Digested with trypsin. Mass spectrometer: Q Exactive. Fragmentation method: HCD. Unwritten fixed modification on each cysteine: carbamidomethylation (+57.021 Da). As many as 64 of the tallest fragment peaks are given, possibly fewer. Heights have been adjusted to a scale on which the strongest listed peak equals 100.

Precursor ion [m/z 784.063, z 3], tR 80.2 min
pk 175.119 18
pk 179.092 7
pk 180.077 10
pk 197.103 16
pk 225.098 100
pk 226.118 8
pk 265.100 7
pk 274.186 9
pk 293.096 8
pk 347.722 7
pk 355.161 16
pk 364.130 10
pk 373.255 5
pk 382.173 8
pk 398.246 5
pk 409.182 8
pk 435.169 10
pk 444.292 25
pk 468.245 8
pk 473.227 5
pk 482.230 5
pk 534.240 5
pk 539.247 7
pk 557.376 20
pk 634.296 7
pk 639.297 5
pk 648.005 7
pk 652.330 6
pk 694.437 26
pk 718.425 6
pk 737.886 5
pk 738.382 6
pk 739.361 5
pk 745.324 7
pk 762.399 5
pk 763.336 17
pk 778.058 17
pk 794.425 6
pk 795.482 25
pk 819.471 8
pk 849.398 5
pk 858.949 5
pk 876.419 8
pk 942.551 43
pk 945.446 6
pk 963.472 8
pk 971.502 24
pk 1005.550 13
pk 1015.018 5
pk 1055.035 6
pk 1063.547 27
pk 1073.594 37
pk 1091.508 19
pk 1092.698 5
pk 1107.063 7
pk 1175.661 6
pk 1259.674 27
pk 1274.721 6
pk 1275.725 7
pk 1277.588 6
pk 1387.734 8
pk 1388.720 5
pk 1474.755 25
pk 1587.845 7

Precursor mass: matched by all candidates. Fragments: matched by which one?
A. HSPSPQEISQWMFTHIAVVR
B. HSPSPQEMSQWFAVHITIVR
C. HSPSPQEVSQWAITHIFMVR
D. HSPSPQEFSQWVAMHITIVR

HSPSPQEISQWMFTHIAVVR (A). A count of matched b and y ions gives 32 for A, 14 for B, 15 for C and 14 for D.

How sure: 99%
Fragment assignments:
- y1, 175.119
- a2, 197.103
- b2, 225.098
- int PQ, 226.118
- y2, 274.186
- y6++, 347.722
- int PQE, 355.161
- y3, 373.255
- b7++, 382.173
- y7++, 398.246
- b4, 409.182
- y4, 444.292
- int PQEI, 468.245
- b9-H2O++, 473.227
- b9++, 482.230
- int PSPQE, 539.247
- y5, 557.376
- b6, 634.296
- b11++, 639.297
- int PSPQEI, 652.330
- y6, 694.437
- y12++, 737.886
- y12++ iso1, 738.382
- b7-H2O, 745.324
- b7, 763.336
- precursor-H2O+++, 778.058
- y13++, 794.425
- y7, 795.482
- y14++, 858.949
- b8, 876.419
- y8, 942.551
- b9-H2O, 945.446
- y16++, 971.502
- y17++, 1015.018
- y18-NH3++, 1055.035
- y18++, 1063.547
- y9, 1073.594
- b10, 1091.508
- y19++, 1107.063
- y10, 1259.674
- b11, 1277.588
- y11, 1387.734
- y12, 1474.755
- y13, 1587.845